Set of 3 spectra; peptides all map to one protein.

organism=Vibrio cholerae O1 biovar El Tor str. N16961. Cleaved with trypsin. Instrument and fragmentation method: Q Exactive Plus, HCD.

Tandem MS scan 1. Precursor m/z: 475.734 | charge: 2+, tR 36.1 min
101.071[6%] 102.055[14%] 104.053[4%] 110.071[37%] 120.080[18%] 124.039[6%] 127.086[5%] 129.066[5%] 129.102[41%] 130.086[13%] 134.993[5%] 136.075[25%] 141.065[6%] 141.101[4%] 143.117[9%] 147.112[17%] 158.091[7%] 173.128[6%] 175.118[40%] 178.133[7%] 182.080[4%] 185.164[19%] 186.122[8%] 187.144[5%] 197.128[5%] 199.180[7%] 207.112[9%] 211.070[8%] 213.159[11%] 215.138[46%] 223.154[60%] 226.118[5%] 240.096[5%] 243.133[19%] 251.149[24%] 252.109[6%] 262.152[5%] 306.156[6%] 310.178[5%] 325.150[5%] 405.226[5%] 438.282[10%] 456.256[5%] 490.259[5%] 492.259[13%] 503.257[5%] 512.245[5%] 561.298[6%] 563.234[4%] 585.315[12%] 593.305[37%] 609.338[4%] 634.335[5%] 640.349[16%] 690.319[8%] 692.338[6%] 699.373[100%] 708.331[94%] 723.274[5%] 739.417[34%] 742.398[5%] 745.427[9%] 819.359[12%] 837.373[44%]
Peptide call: LEDTSVMR - 0.99
Fragment assignments:
102.055 E immonium
104.053 M immonium
158.091 y1-NH3
175.118 y1
215.138 a2
243.133 b2
306.156 y2
405.226 y3
492.259 y4
593.305 y5
690.319 y6-H2O
708.331 y6
819.359 y7-H2O
837.373 y7

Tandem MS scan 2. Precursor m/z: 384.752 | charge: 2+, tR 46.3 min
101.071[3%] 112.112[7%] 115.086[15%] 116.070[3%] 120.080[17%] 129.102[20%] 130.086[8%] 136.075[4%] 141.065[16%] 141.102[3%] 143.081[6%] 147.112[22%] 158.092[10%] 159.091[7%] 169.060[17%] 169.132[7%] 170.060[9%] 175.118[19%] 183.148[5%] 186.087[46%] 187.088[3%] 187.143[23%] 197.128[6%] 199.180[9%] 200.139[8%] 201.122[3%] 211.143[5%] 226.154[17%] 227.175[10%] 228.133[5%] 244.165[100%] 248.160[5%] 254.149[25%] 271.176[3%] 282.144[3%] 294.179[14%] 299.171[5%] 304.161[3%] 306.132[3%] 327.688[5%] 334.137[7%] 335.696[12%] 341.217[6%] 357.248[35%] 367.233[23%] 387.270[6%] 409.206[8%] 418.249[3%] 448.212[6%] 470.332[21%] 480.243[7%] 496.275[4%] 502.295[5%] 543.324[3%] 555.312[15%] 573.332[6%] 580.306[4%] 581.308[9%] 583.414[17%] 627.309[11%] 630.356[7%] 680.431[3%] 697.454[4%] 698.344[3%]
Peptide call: ANIILPK - 0.99
Fragment assignments:
129.102 y1-H2O
130.086 y1-NH3
147.112 y1
158.092 a2
169.060 b2-NH3
183.148 int LP-CO
186.087 b2
187.088 b2 13C
199.180 int II-CO
200.139 int NI-CO
211.143 int LP
226.154 y2-H2O
227.175 int II
228.133 int NI
244.165 y2
271.176 a3
282.144 b3-NH3
299.171 b3
341.217 int NII
357.248 y3
470.332 y4
583.414 y5
680.431 y6-NH3
697.454 y6

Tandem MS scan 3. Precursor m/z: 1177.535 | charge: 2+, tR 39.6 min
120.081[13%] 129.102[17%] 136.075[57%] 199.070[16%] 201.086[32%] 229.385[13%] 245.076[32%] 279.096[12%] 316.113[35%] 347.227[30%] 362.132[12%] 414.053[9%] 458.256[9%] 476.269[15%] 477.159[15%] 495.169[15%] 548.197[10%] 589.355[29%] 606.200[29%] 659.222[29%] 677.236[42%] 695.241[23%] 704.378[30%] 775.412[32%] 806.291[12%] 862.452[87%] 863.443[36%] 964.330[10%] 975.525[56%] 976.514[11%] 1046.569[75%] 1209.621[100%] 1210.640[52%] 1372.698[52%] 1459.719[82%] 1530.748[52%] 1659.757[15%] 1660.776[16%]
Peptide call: ESYDEAEASYYALSADIESLK - 0.99
Fragment assignments:
129.102 y1-H2O
136.075 Y immonium
199.070 b2-H2O
201.086 int EA
245.076 int DE
279.096 int YD
316.113 int DEA
347.227 y3
362.132 b3-H2O
458.256 y4-H2O
476.269 y4
477.159 b4-H2O
495.169 b4
589.355 y5
606.200 b5-H2O
677.236 b6-H2O
695.241 b6
704.378 y6
775.412 y7
806.291 b7-H2O
862.452 y8
964.330 b9-H2O
975.525 y9
1046.569 y10
1209.621 y11
1372.698 y12
1459.719 y13
1530.748 y14

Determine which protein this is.
Uncharacterized protein (VC_0165, Q9KVI1).

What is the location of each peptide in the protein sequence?
ESYDEAEASYYALSADIESLK (138-158), LEDTSVMR (194-201), ANIILPK (271-277).

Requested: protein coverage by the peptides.
36 of 368 residues, which is 10%.